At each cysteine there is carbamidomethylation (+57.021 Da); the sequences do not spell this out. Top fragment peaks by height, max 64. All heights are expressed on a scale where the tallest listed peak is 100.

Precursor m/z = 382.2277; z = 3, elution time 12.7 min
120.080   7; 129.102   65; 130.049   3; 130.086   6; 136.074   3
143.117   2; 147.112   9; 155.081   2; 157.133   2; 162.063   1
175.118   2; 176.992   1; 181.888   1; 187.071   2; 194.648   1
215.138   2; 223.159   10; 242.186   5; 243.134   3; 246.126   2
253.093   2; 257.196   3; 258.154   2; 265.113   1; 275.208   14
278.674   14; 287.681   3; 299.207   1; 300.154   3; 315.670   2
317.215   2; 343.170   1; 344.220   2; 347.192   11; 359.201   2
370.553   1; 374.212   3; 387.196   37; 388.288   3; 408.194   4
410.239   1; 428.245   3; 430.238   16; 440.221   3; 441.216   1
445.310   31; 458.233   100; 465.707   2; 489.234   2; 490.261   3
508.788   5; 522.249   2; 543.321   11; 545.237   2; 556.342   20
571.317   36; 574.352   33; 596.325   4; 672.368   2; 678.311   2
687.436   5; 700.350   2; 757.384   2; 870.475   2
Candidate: RTEALEGLKK
Conf.: 99%
Could also be: none in contention
Calculated monoisotopic mass: 1143.6612 Da; Intensity explained: 85%; Cleavages seen: 8 of 9; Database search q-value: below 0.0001; Neutral mass: 1143.661 Da; Order not fixed by the main ion series: R1-T2
Identified fragments: 129.102 (y1-H2O), 130.086 (y1-NH3), 147.112 (y1), 187.071 (internal EG), 194.648 (y3++), 215.138 (internal LE-CO), 223.159 (y4++), 242.186 (internal LK), 243.134 (internal LE), 257.196 (y2-H2O), 258.154 (b2), 275.208 (y2), 278.674 (y5-H2O++), 287.681 (y5++), 299.207 (internal GLK), 300.154 (internal LEG), 344.220 (y6++), 359.201 (a3), 387.196 (b3), 388.288 (y3), 428.245 (internal EGLK), 430.238 (a4), 440.221 (b4-H2O), 445.310 (y4), 458.233 (b4), 543.321 (a5), 556.342 (y5-H2O), 571.317 (b5), 574.352 (y5), 672.368 (a6), 687.436 (y6), 700.350 (b6), 757.384 (b7), 870.475 (b8)

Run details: organism=Caenorhabditis elegans. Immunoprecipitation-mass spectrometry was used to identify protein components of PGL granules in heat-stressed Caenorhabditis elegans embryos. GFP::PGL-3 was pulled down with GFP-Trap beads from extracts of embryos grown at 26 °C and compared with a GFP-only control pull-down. Experimental condition: material: embryos; treatment: heat stress (26 °C); extract: GFP-Trap immunoprecipitation. The digesting enzyme was trypsin. How were the spectra acquired? On Orbitrap Exploris 480, using HCD.